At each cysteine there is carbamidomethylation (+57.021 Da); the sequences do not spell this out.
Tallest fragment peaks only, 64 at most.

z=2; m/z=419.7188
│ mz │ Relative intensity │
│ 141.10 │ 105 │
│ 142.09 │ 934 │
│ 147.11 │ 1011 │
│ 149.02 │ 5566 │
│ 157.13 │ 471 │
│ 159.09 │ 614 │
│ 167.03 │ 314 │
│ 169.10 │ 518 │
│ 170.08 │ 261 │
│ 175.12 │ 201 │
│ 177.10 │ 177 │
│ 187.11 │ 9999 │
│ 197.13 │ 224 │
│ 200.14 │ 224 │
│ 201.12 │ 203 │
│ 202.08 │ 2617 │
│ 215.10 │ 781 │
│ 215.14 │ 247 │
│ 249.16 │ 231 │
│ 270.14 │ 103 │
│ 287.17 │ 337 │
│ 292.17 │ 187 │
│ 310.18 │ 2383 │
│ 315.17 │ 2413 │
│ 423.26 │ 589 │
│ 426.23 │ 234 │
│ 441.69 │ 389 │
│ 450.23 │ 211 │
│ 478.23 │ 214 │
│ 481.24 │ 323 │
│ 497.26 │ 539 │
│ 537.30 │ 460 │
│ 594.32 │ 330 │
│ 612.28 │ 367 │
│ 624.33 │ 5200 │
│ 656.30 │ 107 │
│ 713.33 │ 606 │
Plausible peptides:
1) DVSNLYK [near certain, 99%]
Modifications: none | Chemical formula: C37H59N9O13 | Monoisotopic mass: 837.4232 Da | Matched intensity: 65% | Bonds covered: 5 of 6 | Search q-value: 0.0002 | From protein: Uncharacterized protein (B9G79_05660, A0A1Z3N6I4) | Location: 844-850 | Protein's organism: Bdellovibrio bacteriovorus | Observed mass: 837.423 Da | Order not fixed by the main ion series: D1-V2
Peaks accounted for: 147.11 is y1, 187.11 is a2, 202.08 is SN internal, 215.10 is b2, 292.17 is y2-H2O, 310.18 is y2, 315.17 is SNL internal, 423.26 is y3, 478.23 is SNLY internal, 537.30 is y4, 624.33 is y5

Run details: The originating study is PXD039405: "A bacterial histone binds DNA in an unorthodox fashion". Digest: trypsin. The peptide ions were fragmented by HCD.